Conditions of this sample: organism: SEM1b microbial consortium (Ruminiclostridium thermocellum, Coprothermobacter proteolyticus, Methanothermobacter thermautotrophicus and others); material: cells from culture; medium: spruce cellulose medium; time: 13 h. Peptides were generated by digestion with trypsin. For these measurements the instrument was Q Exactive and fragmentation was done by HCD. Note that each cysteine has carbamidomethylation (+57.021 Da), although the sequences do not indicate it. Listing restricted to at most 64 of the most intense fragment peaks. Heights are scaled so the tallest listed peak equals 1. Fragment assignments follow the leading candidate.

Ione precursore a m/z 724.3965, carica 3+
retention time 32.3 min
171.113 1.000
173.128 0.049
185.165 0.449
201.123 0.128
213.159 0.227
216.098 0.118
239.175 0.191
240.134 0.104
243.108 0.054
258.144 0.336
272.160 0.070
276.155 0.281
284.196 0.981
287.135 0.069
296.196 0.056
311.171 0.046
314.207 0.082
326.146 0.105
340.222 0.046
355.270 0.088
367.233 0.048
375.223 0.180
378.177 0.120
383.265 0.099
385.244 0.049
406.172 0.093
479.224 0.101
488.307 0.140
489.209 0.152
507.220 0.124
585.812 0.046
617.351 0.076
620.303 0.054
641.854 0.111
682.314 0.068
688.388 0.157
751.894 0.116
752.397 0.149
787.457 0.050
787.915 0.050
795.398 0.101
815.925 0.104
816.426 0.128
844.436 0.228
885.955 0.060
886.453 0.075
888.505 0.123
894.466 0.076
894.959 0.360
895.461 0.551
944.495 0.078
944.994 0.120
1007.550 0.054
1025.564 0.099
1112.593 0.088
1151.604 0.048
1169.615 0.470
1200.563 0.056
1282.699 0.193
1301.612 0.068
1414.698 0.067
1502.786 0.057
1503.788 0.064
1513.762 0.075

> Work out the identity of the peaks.
276.16 y2 +EK | 375.22 y3 +V | 488.31 y4 +L | 617.35 y5 +E | 688.39 y6 +A | 787.46 y7 +V | 888.51 y8 +T | 1025.56 y9 +H | 1112.59 y10 +S | 1169.62 y11 +G | 1282.70 y12 +I | 641.85 y12^2+ | 1502.79 y14 +GY | 751.89 y14^2+ | 815.93 y16^2+ +GA | 844.44 y17^2+ +G | 894.96 y18^2+ +T | 944.50 y19^2+ +V | 171.11 b2 +AV | 284.20 b3 +L | 383.27 b4 +V | 258.14 y2-18 | 1007.55 y9-18 | 1151.60 y11-18 | 885.96 y18-18^2+ | 886.45 y18-17^2+ | 355.27 a4 | 173.13 internal VT-28 | 185.17 internal VL-28 | 201.12 internal VT | 213.16 internal VL | 216.10 internal TGG | 243.11 internal GGAG | 272.16 internal TVA | 287.14 internal TGGA | 296.20 internal LVT-18 | 314.21 internal LVT | 326.15 internal SHT | 752.40 y14^2+ M+1 | 816.43 y16^2+ M+1 | 895.46 y18^2+ M+1 | 944.99 y19^2+ M+1 | 1503.79 y14 M+1

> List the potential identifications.
AVLVTGGAGYIGSHTVAELVEK, 99%

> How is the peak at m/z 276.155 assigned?
The peak at m/z 276.155 is assigned to y2, which represents the last 2 residues (EK), charge 1+.